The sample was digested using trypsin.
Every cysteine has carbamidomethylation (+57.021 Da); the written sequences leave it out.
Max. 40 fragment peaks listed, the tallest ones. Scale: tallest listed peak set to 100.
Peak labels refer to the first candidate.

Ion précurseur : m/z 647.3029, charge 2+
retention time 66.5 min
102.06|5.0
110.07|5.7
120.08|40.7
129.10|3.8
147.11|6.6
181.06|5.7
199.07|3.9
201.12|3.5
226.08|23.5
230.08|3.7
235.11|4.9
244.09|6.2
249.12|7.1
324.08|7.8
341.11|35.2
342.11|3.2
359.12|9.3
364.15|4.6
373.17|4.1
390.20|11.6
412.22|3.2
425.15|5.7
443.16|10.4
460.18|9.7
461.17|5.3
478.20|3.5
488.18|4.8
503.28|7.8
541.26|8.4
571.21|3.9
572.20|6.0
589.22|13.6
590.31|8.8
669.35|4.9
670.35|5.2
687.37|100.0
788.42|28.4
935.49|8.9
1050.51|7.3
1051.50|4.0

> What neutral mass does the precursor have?
Result 1292.591 Da; calc: (m/z − 1.00728) × 2.

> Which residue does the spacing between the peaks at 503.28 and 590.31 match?
The spacing comes out at 87.03. That corresponds to serine (S), residue mass 87.03.

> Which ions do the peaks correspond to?
102.06 is a1, 120.08 is imm. F, 129.10 is y1-H2O, 147.11 is y1, 201.12 is internal SL, 226.08 is b2-H2O, 230.08 is internal ND, 244.09 is b2, 249.12 is internal FT, 341.11 is b3-H2O, 359.12 is b3, 364.15 is internal DFT, 373.17 is y3-NH3, 390.20 is y3, 412.22 is internal PSLN, 478.20 is internal NDFT, 488.18 is b4-H2O, 503.28 is y4, 541.26 is internal PSLNE, 589.22 is b5-H2O, 590.31 is y5, 669.35 is y6-H2O, 670.35 is y6-NH3, 687.37 is y6, 788.42 is y7, 935.49 is y8, 1050.51 is y9

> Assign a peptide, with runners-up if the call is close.
1. ENDFTPSLNEK	99%

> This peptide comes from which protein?
N-succinyldiaminopimelate aminotransferase AspB (aspB1, A0A238GV82, Helicobacter pylori), residues 139 to 149; it is shared, with other genes numbering 23.

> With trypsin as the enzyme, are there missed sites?
No, none.